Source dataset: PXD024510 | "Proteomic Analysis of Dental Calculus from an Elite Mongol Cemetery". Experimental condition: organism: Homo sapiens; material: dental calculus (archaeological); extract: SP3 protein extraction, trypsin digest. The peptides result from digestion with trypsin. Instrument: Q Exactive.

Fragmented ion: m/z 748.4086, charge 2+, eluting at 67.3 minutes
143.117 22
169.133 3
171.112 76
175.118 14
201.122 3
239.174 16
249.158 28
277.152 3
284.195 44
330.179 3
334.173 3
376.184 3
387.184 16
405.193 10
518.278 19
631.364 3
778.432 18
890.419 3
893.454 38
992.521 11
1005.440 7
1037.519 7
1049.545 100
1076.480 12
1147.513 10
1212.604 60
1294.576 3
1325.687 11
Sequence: VALYGVDFLIEEK - firm
Elemental formula: C71H110N14O21
Mass error: +3.8 ppm
Bond coverage: 9 of 12
Measured neutral mass: 1494.803 Da
Ion assignments: 143.117 = a2; 171.112 = b2; 249.158 = int(LY-CO); 277.152 = int(LY); 284.195 = b3; 334.173 = int(LYG); 376.184 = int(DFL); 387.184 = y3-H2O; 405.193 = y3; 518.278 = y4; 631.364 = y5; 778.432 = y6; 893.454 = y7; 992.521 = y8; 1049.545 = y9; 1212.604 = y10; 1325.687 = y11